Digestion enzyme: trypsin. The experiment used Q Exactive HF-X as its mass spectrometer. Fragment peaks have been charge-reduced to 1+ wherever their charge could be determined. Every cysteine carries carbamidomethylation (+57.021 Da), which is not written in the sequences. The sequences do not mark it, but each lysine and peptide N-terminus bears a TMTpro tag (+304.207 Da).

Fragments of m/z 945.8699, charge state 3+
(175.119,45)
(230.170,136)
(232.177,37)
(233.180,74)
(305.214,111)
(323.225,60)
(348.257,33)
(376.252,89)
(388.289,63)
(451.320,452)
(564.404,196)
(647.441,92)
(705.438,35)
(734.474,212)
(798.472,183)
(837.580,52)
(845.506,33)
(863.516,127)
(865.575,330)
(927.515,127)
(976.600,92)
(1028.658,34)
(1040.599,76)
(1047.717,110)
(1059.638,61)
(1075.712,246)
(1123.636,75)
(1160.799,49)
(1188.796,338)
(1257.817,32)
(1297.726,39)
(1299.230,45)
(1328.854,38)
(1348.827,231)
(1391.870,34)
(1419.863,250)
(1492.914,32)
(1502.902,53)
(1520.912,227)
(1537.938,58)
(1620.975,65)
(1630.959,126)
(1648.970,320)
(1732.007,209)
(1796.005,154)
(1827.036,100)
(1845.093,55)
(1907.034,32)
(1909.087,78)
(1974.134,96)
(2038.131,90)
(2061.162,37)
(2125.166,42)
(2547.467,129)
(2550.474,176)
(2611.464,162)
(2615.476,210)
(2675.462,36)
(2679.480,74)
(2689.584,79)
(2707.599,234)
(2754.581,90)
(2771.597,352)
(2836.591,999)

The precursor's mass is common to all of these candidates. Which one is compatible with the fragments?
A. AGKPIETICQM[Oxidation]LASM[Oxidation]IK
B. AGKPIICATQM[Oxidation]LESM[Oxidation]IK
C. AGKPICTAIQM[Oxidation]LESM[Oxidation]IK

Answer: B

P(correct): 99%
Assignments:
305.214: whole tag
348.257: a(1)
376.252: b(1)
451.320: y(1)
564.404: y(2)
647.441: y(3)-CH4SO
734.474: y(4)-CH4SO
798.472: y(4)
837.580: a(3)
863.516: y(5)-CH4SO
865.575: b(3)
927.515: y(5)
976.600: y(6)-CH4SO
1040.599: y(6)
1047.717: a(5)
1075.712: b(5)
1123.636: y(7)-CH4SO
1160.799: a(6)
1188.796: b(6)
1348.827: b(7)
1391.870: a(8)
1419.863: b(8)
1492.914: a(9)
1502.902: b(9)-H2O
1520.912: b(9)
1620.975: a(10)
1630.959: b(10)-H2O
1648.970: b(10)
1732.007: b(11)-CH4SO
1796.005: b(11)
1845.093: b(12)-CH4SO
1907.034: y(14)-CH4SO
1909.087: b(12)
1974.134: b(13)-CH4SO
2038.131: b(13)
2061.162: b(14)-CH4SO
2125.166: b(14)